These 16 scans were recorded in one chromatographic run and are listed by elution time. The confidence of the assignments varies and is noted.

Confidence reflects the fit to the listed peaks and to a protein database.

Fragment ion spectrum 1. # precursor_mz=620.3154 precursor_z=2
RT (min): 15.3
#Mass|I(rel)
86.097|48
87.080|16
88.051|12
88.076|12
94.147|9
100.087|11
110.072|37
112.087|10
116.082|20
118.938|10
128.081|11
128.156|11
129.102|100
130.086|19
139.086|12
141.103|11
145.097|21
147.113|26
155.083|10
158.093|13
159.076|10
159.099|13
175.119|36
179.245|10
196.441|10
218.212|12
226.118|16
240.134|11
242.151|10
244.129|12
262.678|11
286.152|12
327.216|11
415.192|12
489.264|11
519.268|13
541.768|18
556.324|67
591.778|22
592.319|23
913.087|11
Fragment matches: no ion series assigned
Leading candidate: unassigned

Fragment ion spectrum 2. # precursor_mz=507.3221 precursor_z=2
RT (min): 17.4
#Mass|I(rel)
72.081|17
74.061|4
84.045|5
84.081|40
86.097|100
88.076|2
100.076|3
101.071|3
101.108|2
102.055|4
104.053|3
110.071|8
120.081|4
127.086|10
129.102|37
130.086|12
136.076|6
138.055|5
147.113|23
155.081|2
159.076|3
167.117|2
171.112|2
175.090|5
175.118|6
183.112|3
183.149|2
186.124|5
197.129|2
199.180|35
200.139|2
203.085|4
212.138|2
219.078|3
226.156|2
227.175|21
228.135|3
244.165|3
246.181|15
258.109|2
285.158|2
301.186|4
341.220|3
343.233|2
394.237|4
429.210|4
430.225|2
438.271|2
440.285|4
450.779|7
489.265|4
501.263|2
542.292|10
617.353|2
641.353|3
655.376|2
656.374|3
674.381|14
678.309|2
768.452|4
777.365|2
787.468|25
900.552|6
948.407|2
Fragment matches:
147.113	y(1) +K
246.181	y(2) +V
489.265	y(4) +EN
787.468	y(6) +K[+42.0106]K
394.237	y(6) 2+
900.552	y(7) +L
450.779	y(7) 2+
227.175	b(2) +IL
129.102	y(1)-H2O
130.086	y(1)-NH3
199.180	a(2)
542.292	K[+42.0106]KEN internal
72.081	imm(V)
84.045	imm(E-H2O)
84.081	imm(K-NH3)
86.097	imm(L/I)
101.108	imm(K)
102.055	imm(E)
Leading candidate: ILK[+42.0106]KENVK
Confidence: favoured, 75%
Alternatives: ILKK[+42.0106]ENVK (outside chance, 10%)
These differ only in where the modification sits.
Organism: Anaerostipes caccae

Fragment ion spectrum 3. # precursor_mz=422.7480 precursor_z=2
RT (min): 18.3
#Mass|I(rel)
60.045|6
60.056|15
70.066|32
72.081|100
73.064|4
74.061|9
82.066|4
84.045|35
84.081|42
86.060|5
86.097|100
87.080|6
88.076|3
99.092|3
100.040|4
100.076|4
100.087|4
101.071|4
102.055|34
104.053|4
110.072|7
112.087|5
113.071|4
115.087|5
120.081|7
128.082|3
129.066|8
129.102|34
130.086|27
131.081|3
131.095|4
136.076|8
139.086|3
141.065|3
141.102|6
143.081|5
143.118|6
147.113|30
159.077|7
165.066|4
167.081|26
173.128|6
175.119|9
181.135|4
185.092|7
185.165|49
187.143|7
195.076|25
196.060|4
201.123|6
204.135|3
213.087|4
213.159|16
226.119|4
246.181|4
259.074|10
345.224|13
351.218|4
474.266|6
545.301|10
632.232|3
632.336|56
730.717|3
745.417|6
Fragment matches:
175.119	y(1) +R
345.224	y(3) +GI
474.266	y(4) +E
545.301	y(5) +A
632.336	y(6) +S
745.417	y(7) +L
213.159	b(2) +VL
185.165	a(2)
131.081	SA-CO internal
141.065	SA-H2O internal
159.077	SA internal
173.128	LS-CO internal
201.123	LS internal
60.045	imm(S)
72.081	imm(V)
84.045	imm(E-H2O)
86.097	imm(L/I)
102.055	imm(E)
112.087	imm(R-NH3)
Leading candidate: VLSAEGIR
Confidence: probable, 90%
Organism: Pseudoramibacter alactolyticus

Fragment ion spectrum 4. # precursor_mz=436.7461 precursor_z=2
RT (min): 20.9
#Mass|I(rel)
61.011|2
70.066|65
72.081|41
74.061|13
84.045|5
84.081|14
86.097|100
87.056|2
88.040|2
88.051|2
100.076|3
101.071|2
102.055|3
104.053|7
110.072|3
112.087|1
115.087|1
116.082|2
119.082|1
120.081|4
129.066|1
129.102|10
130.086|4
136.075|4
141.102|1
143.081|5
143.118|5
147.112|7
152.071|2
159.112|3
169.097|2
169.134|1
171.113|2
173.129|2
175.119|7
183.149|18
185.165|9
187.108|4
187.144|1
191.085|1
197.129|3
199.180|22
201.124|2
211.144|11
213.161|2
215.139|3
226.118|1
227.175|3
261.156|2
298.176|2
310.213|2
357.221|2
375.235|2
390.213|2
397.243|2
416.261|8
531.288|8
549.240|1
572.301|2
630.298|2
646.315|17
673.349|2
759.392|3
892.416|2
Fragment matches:
175.119	y(1) +R
416.261	y(4) +AGL
531.288	y(5) +D
646.315	y(6) +D
759.392	y(7) +I
227.175	b(2) +LI
199.180	a(2)
86.097	imm(L/I)
88.040	imm(D)
112.087	imm(R-NH3)
Leading candidate: LIDDAGLR
Confidence: favoured, 75%

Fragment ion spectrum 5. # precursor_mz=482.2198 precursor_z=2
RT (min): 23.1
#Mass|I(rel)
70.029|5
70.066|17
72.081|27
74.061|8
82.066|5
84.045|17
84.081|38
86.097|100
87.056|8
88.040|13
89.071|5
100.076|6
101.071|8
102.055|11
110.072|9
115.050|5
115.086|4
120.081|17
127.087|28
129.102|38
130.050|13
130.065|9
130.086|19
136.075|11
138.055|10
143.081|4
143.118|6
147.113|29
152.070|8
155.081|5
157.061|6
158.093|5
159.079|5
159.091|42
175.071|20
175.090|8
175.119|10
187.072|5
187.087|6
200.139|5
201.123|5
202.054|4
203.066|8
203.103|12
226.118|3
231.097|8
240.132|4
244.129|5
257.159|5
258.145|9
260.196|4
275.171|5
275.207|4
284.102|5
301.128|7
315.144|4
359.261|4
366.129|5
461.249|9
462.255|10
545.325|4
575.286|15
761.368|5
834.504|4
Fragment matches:
147.113	y(1) +K
275.171	y(2) +Q
461.249	y(3) +W
575.286	y(4) +N
761.368	y(5) +W
203.066	b(2) +DS
129.102	y(1)-H2O
130.086	y(1)-NH3
257.159	y(2)-H2O
258.145	y(2)-NH3
88.040	a(1)
175.071	a(2)
84.045	imm(Q-NH3)
84.081	imm(K-NH3)
87.056	imm(N)
101.071	imm(Q)
159.091	imm(W)
Leading candidate: DSWNWQK
Confidence: probable, 90%
Organism: Pseudoramibacter alactolyticus

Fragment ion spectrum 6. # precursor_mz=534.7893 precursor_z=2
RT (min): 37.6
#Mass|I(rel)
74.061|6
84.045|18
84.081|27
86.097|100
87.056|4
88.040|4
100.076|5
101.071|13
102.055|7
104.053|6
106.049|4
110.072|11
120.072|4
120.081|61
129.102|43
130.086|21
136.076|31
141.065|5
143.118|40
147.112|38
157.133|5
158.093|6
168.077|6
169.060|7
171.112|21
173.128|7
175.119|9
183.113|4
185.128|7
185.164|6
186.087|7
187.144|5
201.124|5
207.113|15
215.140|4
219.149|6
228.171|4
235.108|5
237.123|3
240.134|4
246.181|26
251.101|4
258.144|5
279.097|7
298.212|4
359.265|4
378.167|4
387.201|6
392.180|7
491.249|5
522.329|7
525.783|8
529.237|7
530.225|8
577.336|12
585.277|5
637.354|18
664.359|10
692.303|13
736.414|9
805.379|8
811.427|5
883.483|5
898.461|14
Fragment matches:
147.112	y(1) +K
246.181	y(2) +V
577.336	y(5) +PSF
664.359	y(6) +S
811.427	y(7) +F
898.461	y(8) +S
171.112	b(2) +GL
258.144	b(3) +S
129.102	y(1)-H2O
130.086	y(1)-NH3
228.171	y(2)-H2O
240.134	b(3)-H2O
387.201	b(4)-H2O
805.379	b(8)-H2O
143.118	a(2)
525.783	parent-H2O 2+
173.128	LS-CO internal
183.113	LS-H2O internal
201.124	LS internal
207.113	SF-CO internal
235.108	SF internal
84.081	imm(K-NH3)
86.097	imm(L/I)
120.081	imm(F)
Leading candidate: GLSFSPSFVK
Confidence: probable, 90%
Organism: Pseudoramibacter alactolyticus

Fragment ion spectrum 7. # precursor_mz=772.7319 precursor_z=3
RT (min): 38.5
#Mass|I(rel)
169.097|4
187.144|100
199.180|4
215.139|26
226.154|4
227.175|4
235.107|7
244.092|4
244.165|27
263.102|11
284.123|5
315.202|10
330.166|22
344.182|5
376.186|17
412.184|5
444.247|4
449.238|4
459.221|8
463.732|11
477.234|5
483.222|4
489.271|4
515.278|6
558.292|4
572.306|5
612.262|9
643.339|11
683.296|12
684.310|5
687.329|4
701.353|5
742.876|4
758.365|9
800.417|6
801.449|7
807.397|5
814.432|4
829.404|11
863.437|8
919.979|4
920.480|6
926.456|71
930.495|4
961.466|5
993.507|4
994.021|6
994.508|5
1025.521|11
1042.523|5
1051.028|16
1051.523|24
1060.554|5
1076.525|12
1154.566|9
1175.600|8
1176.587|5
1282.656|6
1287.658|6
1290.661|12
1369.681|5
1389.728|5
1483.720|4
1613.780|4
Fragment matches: no ion series assigned
Leading candidate: unknown

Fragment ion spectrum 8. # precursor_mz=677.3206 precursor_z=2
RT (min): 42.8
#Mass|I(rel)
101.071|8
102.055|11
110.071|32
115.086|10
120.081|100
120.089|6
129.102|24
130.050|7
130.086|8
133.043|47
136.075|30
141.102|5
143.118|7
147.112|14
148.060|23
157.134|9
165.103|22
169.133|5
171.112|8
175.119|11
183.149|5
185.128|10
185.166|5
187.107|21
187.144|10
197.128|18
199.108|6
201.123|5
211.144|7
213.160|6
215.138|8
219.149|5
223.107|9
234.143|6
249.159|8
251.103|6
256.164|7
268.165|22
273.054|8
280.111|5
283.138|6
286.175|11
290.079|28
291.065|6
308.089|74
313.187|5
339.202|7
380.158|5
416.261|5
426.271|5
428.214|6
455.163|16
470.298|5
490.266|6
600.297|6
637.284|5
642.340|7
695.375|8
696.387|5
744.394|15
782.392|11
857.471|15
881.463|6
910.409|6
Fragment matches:
148.060	y(1) +E
308.089	y(2) +C[+57.0215]
455.163	y(3) +F
215.138	b(2) +LT
286.175	b(3) +A
470.298	b(5) +LA
642.340	b(7) +GD
130.050	y(1)-H2O
290.079	y(2)-H2O
197.128	b(2)-H2O
268.165	b(3)-H2O
695.375	b(8)-H2O
782.392	b(9)-H2O
881.463	b(10)-H2O
187.144	a(2)
157.134	AL-CO internal
185.128	AL internal
187.107	SV internal
256.164	ALA internal
313.187	ALAG internal
102.055	imm(E)
120.081	imm(F)
133.043	imm(C(cam))
Leading candidate: LTALAGDASVFC[+57.0215]E
Confidence: probable, 95%
Organism: Pseudoramibacter alactolyticus

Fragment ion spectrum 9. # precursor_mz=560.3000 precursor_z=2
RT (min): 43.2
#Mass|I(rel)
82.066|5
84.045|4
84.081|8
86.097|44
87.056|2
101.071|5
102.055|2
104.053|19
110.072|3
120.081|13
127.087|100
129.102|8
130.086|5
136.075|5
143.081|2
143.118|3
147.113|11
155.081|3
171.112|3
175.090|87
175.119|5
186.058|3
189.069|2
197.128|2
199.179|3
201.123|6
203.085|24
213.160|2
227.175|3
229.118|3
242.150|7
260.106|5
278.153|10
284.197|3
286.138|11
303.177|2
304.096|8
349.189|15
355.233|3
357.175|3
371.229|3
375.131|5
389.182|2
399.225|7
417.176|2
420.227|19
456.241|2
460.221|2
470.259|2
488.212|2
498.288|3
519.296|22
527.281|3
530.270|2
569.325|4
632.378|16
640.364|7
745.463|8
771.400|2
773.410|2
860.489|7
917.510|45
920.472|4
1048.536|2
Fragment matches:
175.119	y(1) +R
349.189	y(3) +SS
519.296	y(4) +K[+42.0106]
632.378	y(5) +L
860.489	y(7) +EV
917.510	y(8) +G
203.085	b(2) +MA
260.106	b(3) +G
488.212	b(5) +EV
771.400	b(7) +LK[+42.0106]
175.090	a(2)
460.221	a(5)
201.123	EV-CO internal
213.160	VL internal
229.118	EV internal
284.197	LK[+42.0106] internal
286.138	GEV internal
357.175	AGEV internal
371.229	LK[+42.0106]S internal
399.225	GEVL internal
84.045	imm(E-H2O)
86.097	imm(L/I)
102.055	imm(E)
104.053	imm(M)
143.118	imm(K(ac))
Leading candidate: MAGEVLK[+42.0106]SSR
Confidence: outside chance, 35%

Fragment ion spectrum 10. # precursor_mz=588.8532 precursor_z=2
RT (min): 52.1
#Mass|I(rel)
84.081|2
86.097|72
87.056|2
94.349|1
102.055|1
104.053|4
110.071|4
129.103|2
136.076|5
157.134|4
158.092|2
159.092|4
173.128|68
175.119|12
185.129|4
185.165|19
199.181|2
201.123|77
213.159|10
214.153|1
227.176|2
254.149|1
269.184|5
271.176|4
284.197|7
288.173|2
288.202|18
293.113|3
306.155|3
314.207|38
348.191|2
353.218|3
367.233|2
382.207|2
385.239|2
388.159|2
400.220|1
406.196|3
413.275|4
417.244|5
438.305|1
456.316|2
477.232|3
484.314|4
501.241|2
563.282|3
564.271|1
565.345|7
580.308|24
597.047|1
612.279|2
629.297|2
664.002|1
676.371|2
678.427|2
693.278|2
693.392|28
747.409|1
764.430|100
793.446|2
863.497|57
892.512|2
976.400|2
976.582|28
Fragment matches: no ion series assigned
Leading candidate: unknown

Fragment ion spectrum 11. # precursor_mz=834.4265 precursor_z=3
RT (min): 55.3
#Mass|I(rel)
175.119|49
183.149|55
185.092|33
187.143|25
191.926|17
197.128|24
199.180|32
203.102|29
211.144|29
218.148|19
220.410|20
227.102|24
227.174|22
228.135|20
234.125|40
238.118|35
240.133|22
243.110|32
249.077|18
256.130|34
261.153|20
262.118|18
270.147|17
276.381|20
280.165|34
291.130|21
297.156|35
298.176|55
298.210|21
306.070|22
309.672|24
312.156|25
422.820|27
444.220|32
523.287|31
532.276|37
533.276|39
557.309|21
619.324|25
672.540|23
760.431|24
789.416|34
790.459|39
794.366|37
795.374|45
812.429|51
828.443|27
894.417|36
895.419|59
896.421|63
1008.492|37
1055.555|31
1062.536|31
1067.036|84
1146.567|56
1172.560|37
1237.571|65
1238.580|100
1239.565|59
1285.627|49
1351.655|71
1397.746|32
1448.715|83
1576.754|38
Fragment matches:
218.148	y(2) +AK
1172.560	y(10)
1285.627	y(11) +L
1448.715	y(12) +Y
1576.754	y(13) +Q
1067.036	y(18) 2+
211.144	b(2) +LP
298.176	b(3) +S
812.429	b(8)
280.165	b(3)-H2O
183.149	a(2)
238.118	PSA-H2O internal
240.133	APA internal
256.130	PSA internal
297.156	PAQ internal
557.309	PAQFI internal
Leading candidate: LPSAPAQFIQYLEDDDRPQVAK
Confidence: probable, 90%
Organism: Pseudoramibacter alactolyticus

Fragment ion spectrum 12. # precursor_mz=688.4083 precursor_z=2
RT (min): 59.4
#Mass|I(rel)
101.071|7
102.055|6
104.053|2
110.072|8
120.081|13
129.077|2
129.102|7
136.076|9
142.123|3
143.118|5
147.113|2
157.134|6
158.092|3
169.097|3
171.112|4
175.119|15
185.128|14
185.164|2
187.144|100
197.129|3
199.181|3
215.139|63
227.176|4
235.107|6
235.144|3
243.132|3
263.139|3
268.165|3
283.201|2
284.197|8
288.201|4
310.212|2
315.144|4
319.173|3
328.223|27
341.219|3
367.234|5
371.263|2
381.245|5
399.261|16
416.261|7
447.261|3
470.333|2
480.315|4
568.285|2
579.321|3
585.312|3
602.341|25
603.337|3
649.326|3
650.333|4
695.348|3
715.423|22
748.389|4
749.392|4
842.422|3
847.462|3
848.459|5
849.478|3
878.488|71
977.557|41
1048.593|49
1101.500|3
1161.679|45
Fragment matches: no ion series assigned
Leading candidate: unknown

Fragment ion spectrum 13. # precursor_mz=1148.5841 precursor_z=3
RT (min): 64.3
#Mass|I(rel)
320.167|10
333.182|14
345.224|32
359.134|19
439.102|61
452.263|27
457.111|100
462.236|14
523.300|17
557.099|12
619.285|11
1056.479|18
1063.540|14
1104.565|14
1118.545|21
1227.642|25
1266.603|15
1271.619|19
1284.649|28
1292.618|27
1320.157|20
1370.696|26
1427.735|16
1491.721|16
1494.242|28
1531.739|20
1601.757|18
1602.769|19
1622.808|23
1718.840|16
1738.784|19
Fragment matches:
345.224	y(3) +LGR
1118.545	y(12)
1063.540	y(22) 2+
1284.649	y(26) 2+
1320.157	y(27) 2+ +A
1370.696	y(28) 2+ +T
1622.808	y(32) 2+
462.236	b(4)
1104.565	b(10)
Leading candidate: AKFDELTADLVDATRGPVNQALSDAGISGADLGR
Confidence: probable, 90%
Organism: Pseudoramibacter alactolyticus

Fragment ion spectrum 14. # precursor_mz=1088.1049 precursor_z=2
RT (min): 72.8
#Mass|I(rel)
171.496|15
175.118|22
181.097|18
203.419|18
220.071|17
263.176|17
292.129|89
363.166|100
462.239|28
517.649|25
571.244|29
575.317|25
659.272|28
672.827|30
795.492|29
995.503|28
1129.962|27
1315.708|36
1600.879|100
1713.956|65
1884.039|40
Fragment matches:
1600.879	y(14)
1713.956	y(15) +L
292.129	b(2) +YQ
363.166	b(3) +A
462.239	b(4) +V
575.317	b(5) +L
Leading candidate: YQAVLGDLTDLLKEELNIK
Confidence: uncertain, 60%

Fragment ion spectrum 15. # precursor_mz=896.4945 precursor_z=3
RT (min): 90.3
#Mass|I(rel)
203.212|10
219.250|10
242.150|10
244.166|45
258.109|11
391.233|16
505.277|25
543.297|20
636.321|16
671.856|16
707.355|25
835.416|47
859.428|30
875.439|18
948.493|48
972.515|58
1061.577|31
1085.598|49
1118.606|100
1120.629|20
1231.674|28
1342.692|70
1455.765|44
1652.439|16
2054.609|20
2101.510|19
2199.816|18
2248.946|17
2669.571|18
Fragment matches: no ion series assigned
Leading candidate: unknown

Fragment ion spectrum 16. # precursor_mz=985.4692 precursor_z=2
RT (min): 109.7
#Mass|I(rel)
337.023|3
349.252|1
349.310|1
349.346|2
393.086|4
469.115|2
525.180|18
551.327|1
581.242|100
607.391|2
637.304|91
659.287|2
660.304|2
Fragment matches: no ion series assigned
Leading candidate: no peptide assigned

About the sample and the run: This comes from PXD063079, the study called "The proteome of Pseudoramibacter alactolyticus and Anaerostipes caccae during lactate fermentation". Species in the dataset: Anaerostipes caccae and Pseudoramibacter alactolyticus. Sample conditions: material: cells; time: mid-exponential phase. Proteolytic enzyme: trypsin. The spectra come from Q Exactive, and fragmentation was by HCD.